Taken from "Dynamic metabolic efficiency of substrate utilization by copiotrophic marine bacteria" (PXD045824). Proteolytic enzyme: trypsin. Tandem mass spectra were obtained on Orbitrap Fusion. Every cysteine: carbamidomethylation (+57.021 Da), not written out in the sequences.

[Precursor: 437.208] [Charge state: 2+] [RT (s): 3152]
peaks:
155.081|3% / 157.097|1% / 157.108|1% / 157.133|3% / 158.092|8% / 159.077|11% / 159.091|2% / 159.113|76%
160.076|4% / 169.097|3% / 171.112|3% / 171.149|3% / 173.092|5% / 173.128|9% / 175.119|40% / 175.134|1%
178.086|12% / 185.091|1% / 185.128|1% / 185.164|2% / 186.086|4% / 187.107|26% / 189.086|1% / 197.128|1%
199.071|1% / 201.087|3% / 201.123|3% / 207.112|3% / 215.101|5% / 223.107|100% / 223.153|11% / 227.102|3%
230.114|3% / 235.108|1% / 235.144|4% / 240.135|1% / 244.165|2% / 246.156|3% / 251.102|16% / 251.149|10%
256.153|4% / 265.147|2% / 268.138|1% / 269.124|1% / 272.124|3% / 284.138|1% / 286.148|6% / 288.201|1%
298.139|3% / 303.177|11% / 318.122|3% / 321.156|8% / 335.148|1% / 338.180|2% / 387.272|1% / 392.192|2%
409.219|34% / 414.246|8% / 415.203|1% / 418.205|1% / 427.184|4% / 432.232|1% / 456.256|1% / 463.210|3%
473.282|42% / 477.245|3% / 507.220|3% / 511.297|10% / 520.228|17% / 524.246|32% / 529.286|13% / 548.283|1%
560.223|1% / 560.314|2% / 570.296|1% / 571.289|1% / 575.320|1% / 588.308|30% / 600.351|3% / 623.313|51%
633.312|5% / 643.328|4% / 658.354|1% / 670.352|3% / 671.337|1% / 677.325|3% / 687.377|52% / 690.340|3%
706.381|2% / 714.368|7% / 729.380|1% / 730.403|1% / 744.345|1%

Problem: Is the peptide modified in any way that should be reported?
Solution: No modification to report.

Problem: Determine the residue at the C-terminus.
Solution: Arginine, symbol R.

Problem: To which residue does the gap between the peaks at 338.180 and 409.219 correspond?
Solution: A gap of 71.039 fits alanine (A), residue mass 71.037.

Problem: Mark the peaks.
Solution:
175.119 → y1
338.180 → y2
409.219 → y3
524.246 → y4
623.313 → y5
251.102 → b2
157.108 → y1-H2O
158.092 → y1-NH3
321.156 → y2-NH3
392.192 → y3-NH3
507.220 → y4-NH3
223.107 → a2

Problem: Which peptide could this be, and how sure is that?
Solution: SYVDAYR
Probability correct: 0.99
Alternative assignments: none found

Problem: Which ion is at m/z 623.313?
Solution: m/z 623.313 corresponds to y5, i.e. the last 5 residues (VDAYR), charge 1+.

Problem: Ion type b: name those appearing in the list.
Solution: b2.

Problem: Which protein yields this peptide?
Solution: Orc1-like AAA ATPase domain-containing protein (SPOA0203, Q5LL26, Ruegeria pomeroyi), residues 878 to 884.